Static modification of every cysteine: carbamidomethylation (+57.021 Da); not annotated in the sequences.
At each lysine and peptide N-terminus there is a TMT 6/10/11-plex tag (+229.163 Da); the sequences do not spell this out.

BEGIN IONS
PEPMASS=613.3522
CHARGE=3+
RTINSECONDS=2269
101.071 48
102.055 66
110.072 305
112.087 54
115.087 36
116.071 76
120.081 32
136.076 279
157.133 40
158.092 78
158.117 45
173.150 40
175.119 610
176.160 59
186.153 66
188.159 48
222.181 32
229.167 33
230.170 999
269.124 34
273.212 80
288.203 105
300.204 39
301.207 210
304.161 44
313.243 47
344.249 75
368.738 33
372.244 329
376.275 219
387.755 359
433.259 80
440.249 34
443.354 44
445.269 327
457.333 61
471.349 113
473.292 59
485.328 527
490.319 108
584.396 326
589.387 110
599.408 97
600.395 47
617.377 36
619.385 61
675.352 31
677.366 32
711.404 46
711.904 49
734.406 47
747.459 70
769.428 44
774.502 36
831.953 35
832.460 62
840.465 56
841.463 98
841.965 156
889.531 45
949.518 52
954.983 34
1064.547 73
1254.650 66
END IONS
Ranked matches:
#1 AALVYSDDKLER (near certain, 99%)
PTMs: only the fixed ones; Monoisotopic mass: 1837.0351 Da; Precursor mass error: -0.2 ppm; Intensity explained: 69%; Cleavages seen: 10 of 11; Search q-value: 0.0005; Protein match: Atrial natriuretic peptide receptor 3 (Npr3, P70180); Organism: Mus musculus; Order taken from the database: S6-D7
Identified fragments: 102.06 = imm(E) | 112.09 = imm(R-17) | 136.08 = imm(Y) | 158.09 = y1-17 | 175.12 = y1 | 230.17 = whole tag | 273.21 = a1 | 301.21 = b1 | 304.16 = y2 | 344.25 = a2 | 372.24 = b2 | 387.76 = y4^2 | 443.35 = internal KL-28 | 445.27 = y5^2 | 457.33 = a3 | 471.35 = internal KL | 473.29 = internal DK | 485.33 = b3 | 584.40 = b4 | 600.40 = internal KLE | 675.35 = internal SDDK | 677.37 = y9^2 | 711.40 = b9^2 | 711.90 = b9^2+i | 747.46 = b5 | 769.43 = y11^2 | 774.50 = y4 | 889.53 = y5 | 949.52 = b7 | 1064.55 = b8 | 1254.65 = y8

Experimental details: The sample under study is from Mus musculus. Experimental condition: strain: C57BL/6 background; material: tibialis anterior muscle; health: mixed: healthy and Duchenne muscular dystrophy models; multiplexed genotypes: wild type, mdx, mdx52 (3 mice each); fraction: IEF fraction 57. Proteolysis was carried out with trypsin. Instrument: Q Exactive; fragmentation: HCD.